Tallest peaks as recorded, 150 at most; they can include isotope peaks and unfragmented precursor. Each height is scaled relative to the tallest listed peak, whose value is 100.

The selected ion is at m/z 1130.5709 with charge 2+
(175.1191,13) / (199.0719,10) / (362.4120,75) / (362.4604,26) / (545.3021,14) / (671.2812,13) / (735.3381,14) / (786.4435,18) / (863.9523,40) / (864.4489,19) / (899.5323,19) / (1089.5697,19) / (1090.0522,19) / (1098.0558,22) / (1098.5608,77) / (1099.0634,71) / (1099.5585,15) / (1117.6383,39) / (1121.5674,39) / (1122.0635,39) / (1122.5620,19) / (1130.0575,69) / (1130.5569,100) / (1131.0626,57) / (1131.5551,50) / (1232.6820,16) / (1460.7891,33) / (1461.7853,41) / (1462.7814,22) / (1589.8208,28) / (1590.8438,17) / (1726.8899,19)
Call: ESM(ox)VAHQTQN(deam)AFLLQEIQR, 0.95
Error: +14.1 ppm
Bonds covered: 9 of 18
Protein match: PH domain-containing protein DDB_G0275795 (DDB_G0275795, Q1ZXL0)
Location: 679-697
Precursor neutral mass: 2259.127 Da
Labelled peaks: y1 175.1191 | b2-H2O 199.0719 | y4 545.3021 | b6 671.2812 | b7-CH4SO 735.3381 | y6 786.4435 | y14 2+ 863.9523 | y14 2+ M+1 864.4489 | y7 899.5323 | p-CH4SO 2+ 1098.5608 | p-CH4SO 2+ M+1 1099.0634 | p-CH4SO 2+ M+2 1099.5585 | y9 1117.6383 | p-H2O 2+ 1121.5674 | p-H2O 2+ M+1 1122.0635 | p-H2O 2+ M+2 1122.5620 | p 2+ 1130.5569 | p 2+ M+1 1131.0626 | p 2+ M+2 1131.5551 | y10 1232.6820 | y12 1461.7853 | y12 M+1 1462.7814 | y13 1589.8208 | y14 1726.8899

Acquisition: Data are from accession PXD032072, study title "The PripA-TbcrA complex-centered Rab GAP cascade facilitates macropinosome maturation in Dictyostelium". Sample species: Dictyostelium discoideum. The protease here was trypsin. Measured on Q Exactive (HCD).